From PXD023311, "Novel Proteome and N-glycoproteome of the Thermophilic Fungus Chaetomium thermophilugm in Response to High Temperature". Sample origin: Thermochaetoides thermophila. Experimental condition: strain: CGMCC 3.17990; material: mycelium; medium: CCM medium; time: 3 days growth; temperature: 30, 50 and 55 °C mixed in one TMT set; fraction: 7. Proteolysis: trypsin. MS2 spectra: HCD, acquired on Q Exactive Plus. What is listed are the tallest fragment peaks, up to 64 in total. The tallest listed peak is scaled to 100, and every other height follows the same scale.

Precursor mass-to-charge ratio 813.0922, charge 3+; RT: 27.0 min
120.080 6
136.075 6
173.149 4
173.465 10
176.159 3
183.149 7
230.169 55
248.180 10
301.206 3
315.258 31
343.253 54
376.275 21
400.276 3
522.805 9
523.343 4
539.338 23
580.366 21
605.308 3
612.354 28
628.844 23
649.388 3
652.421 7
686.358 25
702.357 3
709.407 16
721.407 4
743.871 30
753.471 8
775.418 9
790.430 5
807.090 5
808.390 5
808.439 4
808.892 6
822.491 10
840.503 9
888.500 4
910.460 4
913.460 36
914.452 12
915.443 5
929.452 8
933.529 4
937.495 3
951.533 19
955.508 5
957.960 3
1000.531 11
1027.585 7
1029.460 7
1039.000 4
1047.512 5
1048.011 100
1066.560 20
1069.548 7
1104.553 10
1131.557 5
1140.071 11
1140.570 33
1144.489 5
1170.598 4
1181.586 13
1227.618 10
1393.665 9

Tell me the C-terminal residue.
K, that is, lysine.

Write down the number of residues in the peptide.
17 residues.

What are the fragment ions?
mz,ion
376.275,y1
523.343,y2
580.366,y3
709.407,y4
822.491,y5
951.533,y6
1066.560,y7
1181.586,y8
1393.665,y10
913.460,y13^2
1048.011,y16^2
343.253,b1
612.354,b4
775.418,b5
888.500,b6
522.805,b7^2
628.844,b9^2
686.358,b10^2
743.871,b11^2
808.390,b12^2
929.452,b14^2
957.960,b15^2
933.529,y6-H2O
1039.000,y16-H2O^2
315.258,a1
807.090,prec-H2O^3
702.357,internal-PGDYLR
120.080,imm F
136.075,imm Y
230.169,intact tag
808.892,b12^2+i

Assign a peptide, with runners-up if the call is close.
1) [TMT6plex]-LPGDYLRPDDDEIEGFK[TMT6plex] | 0.99

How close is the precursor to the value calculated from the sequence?
-1.3 ppm, based on a calculated m/z of 813.0932.